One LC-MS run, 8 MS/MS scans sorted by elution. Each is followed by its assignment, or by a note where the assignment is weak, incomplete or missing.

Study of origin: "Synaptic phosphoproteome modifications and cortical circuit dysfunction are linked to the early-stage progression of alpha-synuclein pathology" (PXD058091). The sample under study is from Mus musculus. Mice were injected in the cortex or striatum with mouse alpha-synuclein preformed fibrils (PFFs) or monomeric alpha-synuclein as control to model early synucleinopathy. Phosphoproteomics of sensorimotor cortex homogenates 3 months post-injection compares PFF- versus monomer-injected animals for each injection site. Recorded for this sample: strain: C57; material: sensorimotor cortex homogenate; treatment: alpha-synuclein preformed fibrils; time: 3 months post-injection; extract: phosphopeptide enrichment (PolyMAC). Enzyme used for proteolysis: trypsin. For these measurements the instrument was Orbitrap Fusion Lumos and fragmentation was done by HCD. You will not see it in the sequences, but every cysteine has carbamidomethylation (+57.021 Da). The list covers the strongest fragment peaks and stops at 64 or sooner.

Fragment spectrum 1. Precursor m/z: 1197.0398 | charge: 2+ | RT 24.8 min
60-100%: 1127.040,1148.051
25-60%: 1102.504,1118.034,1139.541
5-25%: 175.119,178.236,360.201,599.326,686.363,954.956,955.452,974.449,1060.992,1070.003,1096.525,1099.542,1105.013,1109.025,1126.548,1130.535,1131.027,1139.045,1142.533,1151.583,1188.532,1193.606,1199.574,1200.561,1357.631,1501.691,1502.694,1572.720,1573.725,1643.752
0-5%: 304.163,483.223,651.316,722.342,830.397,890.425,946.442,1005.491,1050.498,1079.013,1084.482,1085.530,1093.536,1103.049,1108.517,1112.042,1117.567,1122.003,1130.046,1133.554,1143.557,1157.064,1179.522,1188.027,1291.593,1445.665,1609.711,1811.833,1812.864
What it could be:
1) SASTNCLRPDTSLHS(+79.97)PERER, 75%
2) SASTNCLRPDTS(+79.97)LHSPERER, 10%
3) SASTNCLRPDT(+79.97)SLHSPERER, 5%
Fragment matches, assuming the first:
- 175.119: y1
- 304.163: y2
- 651.316: PDTSLH internal
- 686.363: y5
- 830.397: y13^2
- 890.425: b8
- 1060.992: b19-98^2
- 1084.482: b10-18
- 1102.504: b10
- 1109.025: y18-18^2
- 1118.034: y18^2
- 1148.051: precursor-98^2
- 1188.027: precursor-18^2
- 1188.532: precursor-17^2
- 1193.606: y10-98
- 1291.593: y10

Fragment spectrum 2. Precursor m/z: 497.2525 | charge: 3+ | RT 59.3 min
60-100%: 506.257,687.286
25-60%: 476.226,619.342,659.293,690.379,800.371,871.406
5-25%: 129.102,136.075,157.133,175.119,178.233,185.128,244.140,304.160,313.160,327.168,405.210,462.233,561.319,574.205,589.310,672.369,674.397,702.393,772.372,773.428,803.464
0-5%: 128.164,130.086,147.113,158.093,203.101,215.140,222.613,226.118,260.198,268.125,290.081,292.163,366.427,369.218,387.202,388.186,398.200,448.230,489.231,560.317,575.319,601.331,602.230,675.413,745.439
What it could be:
1) RSS(+79.97)YLLAITTER, 90%
2) RS(+79.97)SYLLAITTER, 10%
Backbone bonds with an ion: 9 of 11; Stretches of unproven order: R1-S2, S3-Y4
Fragment matches, assuming the first:
- 136.075: immonium Y
- 157.133: LA-28 internal
- 158.093: y1-17
- 175.119: y1
- 185.128: LA internal
- 203.101: TT internal
- 215.140: IT internal
- 244.140: b2
- 304.160: y2
- 313.160: b3-98
- 387.202: y3-18
- 388.186: y3-17
- 405.210: y3
- 476.226: b4-98
- 489.231: y4-17
- 506.257: y4
- 574.205: b4
- 589.310: b5-98
- 601.331: y5-18
- 619.342: y5
- 659.293: a5
- 672.369: y6-18
- 687.286: b5
- 690.379: y6
- 702.393: b6-98
- 772.372: a6
- 773.428: b7-98
- 800.371: b6
- 803.464: y7
- 871.406: b7

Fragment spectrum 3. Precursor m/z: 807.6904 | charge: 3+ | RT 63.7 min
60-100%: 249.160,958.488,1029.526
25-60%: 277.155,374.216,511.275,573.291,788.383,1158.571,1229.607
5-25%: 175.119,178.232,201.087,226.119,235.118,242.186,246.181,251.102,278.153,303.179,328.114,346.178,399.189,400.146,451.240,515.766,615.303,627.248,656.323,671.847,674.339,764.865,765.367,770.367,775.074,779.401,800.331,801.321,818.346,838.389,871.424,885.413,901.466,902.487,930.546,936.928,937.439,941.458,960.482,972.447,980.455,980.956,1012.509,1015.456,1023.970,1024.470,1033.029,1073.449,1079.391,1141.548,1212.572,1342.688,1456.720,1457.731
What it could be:
1) LYSSMS(+79.97)DTNLAEAGLNYHAQR, 95%
Backbone bonds with an ion: 14 of 20; Stretches of unproven order: L1-Y2, S3-D7, T8-N9
Fragment matches:
- 175.119: y1
- 201.087: AE internal
- 249.160: a2
- 251.102: YS internal
- 277.155: b2
- 303.179: y2
- 346.178: b3-18
- 374.216: y3
- 451.240: y7^2
- 511.275: y4
- 615.303: y11^2
- 671.847: y12^2
- 674.339: y5
- 779.401: y14^2
- 788.383: y6
- 871.424: y16-98^2
- 901.466: y7
- 941.458: y8-17
- 958.488: y8
- 980.455: y18-98^2
- 980.956: y18-98^2 M+1
- 1023.970: y19-98^2
- 1024.470: y19-98^2 M+1
- 1029.526: y9
- 1141.548: y10-17
- 1158.571: y10
- 1212.572: y11-17
- 1229.607: y11
- 1342.688: y12

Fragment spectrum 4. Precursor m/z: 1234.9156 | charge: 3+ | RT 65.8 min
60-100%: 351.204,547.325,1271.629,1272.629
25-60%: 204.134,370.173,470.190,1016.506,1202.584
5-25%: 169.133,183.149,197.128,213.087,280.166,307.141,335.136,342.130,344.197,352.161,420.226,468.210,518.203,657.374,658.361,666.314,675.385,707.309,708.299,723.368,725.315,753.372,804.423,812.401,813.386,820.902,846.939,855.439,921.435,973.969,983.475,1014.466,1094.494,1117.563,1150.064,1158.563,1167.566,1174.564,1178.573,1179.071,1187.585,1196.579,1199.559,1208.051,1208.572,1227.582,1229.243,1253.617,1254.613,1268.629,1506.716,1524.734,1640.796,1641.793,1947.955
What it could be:
1) EGS(+79.97)PLKEESLAREDSPLGSPGSQPGTPDEQPVFGK, 45%
2) EGSPLKEESLAREDS(+79.97)PLGSPGSQPGTPDEQPVFGK, 25%
3) EGSPLKEESLAREDSPLGS(+79.97)PGSQPGTPDEQPVFGK, 10%
4) EGSPLKEES(+79.97)LAREDSPLGSPGSQPGTPDEQPVFGK, 5%
Fragment matches, assuming the first:
- 169.133: PV-28 internal
- 197.128: PV internal
- 204.134: y2
- 213.087: PD internal
- 342.130: PDE internal
- 344.197: PVF internal
- 351.204: y3
- 370.173: PGSQ internal
- 468.210: PGTPD internal
- 470.190: PDEQ internal
- 547.325: y5
- 658.361: y6-17
- 666.314: PDEQPV internal
- 675.385: y6
- 723.368: b7-98
- 804.423: y7
- 820.902: y16^2
- 1016.506: y9
- 1117.563: y10
- 1167.566: b23-98^2
- 1208.051: b23-17^2
- 1229.243: precursor-17^3
- 1253.617: y12-18
- 1254.613: y12-17
- 1271.629: y12
- 1272.629: y12 M+1
- 1640.796: y16
- 1641.793: y16 M+1

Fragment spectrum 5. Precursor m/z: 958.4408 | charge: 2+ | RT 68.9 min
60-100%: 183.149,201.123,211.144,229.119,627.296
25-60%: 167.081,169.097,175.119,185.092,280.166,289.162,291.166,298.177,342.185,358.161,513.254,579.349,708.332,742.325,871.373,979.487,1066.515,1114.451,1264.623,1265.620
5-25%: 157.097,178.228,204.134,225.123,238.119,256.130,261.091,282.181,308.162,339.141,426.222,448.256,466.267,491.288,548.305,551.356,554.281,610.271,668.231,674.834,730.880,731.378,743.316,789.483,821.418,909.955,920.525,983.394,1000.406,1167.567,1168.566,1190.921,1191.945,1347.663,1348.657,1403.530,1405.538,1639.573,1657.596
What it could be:
1) DLELT(+79.97)PTSGTLCGSLSGK, 99%
Backbone bonds with an ion: 12 of 17; Stretches of unproven order: D1-L2, L4-T5, G9-T10, S14-L15, G17-K18
Fragment matches:
- 201.123: a2
- 204.134: y2
- 229.119: b2
- 291.166: y3
- 358.161: b3
- 491.288: y5
- 548.305: y6
- 554.281: b5-98
- 708.332: y7
- 730.880: y15-98^2
- 731.378: y15-98^2 M+1
- 821.418: y8
- 979.487: y10
- 1066.515: y11
- 1167.567: y12
- 1168.566: y12 M+1
- 1264.623: y13
- 1265.620: y13 M+1
- 1347.663: y14-98
- 1348.657: y14-98 M+1

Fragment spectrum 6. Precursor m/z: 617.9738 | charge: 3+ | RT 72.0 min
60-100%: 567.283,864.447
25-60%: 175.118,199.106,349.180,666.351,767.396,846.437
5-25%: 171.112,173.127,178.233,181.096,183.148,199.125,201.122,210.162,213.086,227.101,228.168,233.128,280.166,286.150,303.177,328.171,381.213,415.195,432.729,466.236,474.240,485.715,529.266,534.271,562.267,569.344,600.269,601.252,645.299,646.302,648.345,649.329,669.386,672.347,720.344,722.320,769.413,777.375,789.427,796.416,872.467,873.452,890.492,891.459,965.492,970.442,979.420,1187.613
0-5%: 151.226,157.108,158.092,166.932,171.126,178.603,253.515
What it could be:
1) KVPS(+79.97)FTFTPTVTYQR, 75%
2) KVPSFT(+79.97)FTPTVTYQR, 20%
Fragment matches, assuming the first:
- 157.108: y1-18
- 158.092: y1-17
- 171.112: TP-28 internal
- 173.127: TV-28 internal
- 175.118: y1
- 181.096: TP-18 internal
- 199.106: TP internal
- 201.122: TV internal
- 228.168: b2
- 286.150: y2-17
- 303.177: y2
- 432.729: y7^2
- 466.236: y3
- 474.240: y8-18^2
- 485.715: b8-18^2
- 567.283: y4
- 648.345: y5-18
- 649.329: y5-17
- 666.351: y5
- 722.320: b6-18
- 767.396: y6
- 789.427: b7-98
- 846.437: y7-18
- 864.447: y7
- 965.492: y8
- 970.442: b8-18

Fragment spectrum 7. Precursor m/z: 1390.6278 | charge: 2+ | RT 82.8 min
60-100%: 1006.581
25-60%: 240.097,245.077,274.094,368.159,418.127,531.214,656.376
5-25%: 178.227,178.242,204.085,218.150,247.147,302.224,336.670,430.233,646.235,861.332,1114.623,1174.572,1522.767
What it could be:
1) (+42.01)-MEDIDQSSLVSSSADS(+79.97)PPRPPPAFK, 75%
Fragment matches:
- 245.077: ED internal
- 418.127: b3
- 531.214: b4
- 646.235: b5
- 656.376: y6
- 861.332: b7
- 1006.581: y9
- 1522.767: y15-98

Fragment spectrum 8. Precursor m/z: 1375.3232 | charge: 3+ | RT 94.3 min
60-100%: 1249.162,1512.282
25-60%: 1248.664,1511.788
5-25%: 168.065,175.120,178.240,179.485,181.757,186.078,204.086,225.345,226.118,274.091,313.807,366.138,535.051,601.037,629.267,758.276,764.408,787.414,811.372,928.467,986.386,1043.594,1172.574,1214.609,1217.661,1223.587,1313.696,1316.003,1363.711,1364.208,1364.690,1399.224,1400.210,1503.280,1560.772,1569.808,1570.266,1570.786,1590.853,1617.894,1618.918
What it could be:
1) S(+79.97)SQGSSMEIDPQATEPGQLRPDDSLTVSSPFAAAIAGAVR, 30%
2) SSQGS(+79.97)SMEIDPQATEPGQLRPDDSLTVSSPFAAAIAGAVR, 10%
3) SS(+79.97)QGSSMEIDPQATEPGQLRPDDSLTVSSPFAAAIAGAVR, 10%
4) SSQGSS(+79.97)MEIDPQATEPGQLRPDDSLTVSSPFAAAIAGAVR, 10%
Fragment matches, assuming the first:
- 175.120: y1
- 1043.594: y11
- 1217.661: y13
- 1248.664: y25^2
- 1249.162: y25^2 M+1
- 1363.711: y27^2
- 1364.208: y27^2 M+1
- 1399.224: y28^2
- 1503.280: y30-17^2
- 1511.788: y30^2
- 1512.282: y30^2 M+1
- 1560.772: y31-17^2
- 1617.894: y17